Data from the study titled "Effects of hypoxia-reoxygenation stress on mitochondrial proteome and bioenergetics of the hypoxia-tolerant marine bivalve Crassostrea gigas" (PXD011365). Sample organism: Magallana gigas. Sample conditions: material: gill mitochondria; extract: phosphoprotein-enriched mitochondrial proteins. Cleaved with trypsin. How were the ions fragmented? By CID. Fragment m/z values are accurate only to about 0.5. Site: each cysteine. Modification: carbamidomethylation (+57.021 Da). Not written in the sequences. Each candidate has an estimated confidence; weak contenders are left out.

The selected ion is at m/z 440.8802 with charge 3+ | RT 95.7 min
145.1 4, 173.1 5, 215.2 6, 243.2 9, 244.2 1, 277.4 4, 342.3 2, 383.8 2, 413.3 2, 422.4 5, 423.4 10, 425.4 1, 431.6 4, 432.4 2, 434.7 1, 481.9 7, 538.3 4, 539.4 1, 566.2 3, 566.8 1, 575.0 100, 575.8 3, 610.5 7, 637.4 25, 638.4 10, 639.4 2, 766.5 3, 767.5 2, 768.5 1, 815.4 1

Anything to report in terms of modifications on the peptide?
No modifications to list.

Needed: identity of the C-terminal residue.
K (lysine).

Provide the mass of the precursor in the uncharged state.
Subtract 1.00728 from the m/z and multiply the result by 3: 1319.619 Da.

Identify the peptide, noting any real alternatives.
TAWFFDDKYK [99%]

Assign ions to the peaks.
a2	145.1
b2	173.1
y4++	277.4
y7++	481.9
y8++	575.0
y9++	610.5
y6	815.4